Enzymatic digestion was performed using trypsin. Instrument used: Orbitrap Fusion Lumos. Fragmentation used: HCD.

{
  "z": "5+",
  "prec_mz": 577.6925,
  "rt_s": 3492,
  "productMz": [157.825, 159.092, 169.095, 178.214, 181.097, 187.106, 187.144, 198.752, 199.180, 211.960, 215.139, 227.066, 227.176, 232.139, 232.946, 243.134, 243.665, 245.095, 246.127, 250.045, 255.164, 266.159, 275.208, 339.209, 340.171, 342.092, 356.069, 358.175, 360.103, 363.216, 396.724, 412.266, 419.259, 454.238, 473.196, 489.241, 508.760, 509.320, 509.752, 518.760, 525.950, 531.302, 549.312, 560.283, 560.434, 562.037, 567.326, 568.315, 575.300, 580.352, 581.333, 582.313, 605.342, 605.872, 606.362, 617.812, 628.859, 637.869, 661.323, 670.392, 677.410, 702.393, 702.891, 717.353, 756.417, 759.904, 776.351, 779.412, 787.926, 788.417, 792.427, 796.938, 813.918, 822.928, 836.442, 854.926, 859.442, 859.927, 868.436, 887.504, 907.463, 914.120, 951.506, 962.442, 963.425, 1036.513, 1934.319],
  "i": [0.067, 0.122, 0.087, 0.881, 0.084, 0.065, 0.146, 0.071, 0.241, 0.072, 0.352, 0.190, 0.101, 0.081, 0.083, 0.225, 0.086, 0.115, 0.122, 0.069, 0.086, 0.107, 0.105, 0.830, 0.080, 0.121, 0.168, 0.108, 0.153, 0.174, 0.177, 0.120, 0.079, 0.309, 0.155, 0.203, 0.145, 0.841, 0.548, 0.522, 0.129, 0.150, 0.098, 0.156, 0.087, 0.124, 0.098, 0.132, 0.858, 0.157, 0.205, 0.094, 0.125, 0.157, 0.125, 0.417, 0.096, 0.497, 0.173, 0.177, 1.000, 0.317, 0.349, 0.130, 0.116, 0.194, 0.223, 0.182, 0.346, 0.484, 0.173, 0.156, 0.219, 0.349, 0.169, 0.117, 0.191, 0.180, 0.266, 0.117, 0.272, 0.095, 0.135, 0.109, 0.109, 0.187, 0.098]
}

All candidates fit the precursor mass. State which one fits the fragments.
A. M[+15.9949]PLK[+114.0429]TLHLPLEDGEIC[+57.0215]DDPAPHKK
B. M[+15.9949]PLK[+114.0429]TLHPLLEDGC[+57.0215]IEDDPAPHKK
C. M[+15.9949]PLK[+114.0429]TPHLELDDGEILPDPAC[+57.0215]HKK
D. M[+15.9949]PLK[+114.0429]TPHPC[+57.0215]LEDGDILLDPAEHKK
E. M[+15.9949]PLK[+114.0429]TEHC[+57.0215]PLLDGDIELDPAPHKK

(B)

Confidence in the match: very high, 99%
Fragment assignments:
275.21 y(2)
412.27 y(3)
509.32 y(4)
255.16 y(4)++
580.35 y(5)
677.41 y(6)
339.21 y(6)++
792.43 y(7)
396.72 y(7)++
907.46 y(8)
454.24 y(8)++
1036.51 y(9)
518.76 y(9)++
575.30 y(10)++
245.10 b(2)
358.18 b(3)
951.51 b(7)
581.33 b(9)++
637.87 b(10)++
702.39 b(11)++
759.90 b(12)++
788.42 b(13)++
525.95 b(13)+++
868.44 b(14)++
509.75 y(9)-H2O++
181.10 b(2)-CH4SO
340.17 b(3)-H2O
582.31 b(4)-H2O
628.86 b(10)-H2O++
779.41 b(13)-H2O++
859.93 b(14)-NH3++
187.14 int TL-CO
199.18 int LL-CO
215.14 int TL
227.18 int LL
243.13 int LE
266.16 int HK
342.09 int EDD-H2O
360.10 int EDD
363.22 int PHK
531.30 int PAPHK
702.89 b(11)++ M+1